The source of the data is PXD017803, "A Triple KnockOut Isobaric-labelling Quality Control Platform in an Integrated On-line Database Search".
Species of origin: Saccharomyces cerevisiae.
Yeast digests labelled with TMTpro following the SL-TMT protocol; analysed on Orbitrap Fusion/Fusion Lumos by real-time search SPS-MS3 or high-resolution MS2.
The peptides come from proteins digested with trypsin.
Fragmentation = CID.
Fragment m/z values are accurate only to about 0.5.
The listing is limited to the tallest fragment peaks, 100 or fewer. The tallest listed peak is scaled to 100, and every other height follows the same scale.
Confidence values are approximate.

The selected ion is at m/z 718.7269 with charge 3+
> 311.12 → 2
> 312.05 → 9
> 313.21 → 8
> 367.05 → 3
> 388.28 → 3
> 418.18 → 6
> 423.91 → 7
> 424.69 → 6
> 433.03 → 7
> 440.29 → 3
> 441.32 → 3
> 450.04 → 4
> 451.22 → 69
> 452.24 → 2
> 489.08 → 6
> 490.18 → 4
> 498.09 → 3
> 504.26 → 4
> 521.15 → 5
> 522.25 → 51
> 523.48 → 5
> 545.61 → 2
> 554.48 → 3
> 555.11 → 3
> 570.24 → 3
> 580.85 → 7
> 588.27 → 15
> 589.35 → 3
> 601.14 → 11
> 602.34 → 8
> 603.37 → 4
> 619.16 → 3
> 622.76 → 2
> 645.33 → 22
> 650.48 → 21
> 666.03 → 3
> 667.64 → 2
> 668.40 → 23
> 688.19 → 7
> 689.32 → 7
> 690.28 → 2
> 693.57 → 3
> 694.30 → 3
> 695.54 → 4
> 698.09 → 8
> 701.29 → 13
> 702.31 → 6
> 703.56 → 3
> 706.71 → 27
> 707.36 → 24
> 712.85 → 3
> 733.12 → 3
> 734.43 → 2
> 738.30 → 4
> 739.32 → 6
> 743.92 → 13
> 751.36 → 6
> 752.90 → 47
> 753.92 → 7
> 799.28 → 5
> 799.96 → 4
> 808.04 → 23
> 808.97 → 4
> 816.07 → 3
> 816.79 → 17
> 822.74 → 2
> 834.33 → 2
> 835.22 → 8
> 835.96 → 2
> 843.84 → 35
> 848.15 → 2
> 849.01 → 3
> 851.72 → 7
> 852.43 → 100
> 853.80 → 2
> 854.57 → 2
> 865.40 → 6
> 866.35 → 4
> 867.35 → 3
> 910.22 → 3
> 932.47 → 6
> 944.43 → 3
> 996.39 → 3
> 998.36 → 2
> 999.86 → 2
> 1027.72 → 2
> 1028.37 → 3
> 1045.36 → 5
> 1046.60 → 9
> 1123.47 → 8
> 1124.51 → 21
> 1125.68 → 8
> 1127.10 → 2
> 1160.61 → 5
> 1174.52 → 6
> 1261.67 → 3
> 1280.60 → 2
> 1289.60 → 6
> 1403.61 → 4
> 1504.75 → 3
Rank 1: [iTRAQ8plex]-IAVTGGENNENTQAK[iTRAQ8plex] (secure)
Formula: C76[13C]14H152N26[15N]2O32
Calculated mass: 2153.1538 Da
Residues whose order the peaks leave open: A2-V3, T4-E7
Annotation: 451.22 = y1, 522.25 = y2, 650.48 = y3, 751.36 = y4, 865.40 = y5, 418.18 = b1, 588.27 = b3, 932.47 = b7, 1046.60 = b8, 1160.61 = b9, 1289.60 = b10, 645.33 = b10^2, 1403.61 = b11, 1504.75 = b12, 752.90 = b12^2, 816.79 = b13^2, 852.43 = b14^2, 504.26 = y2-H2O, 743.92 = b12-H2O^2, 808.04 = b13-H2O^2, 843.84 = b14-H2O^2, 452.24 = y1 iso1, 589.35 = b3 iso1, 866.35 = y5 iso1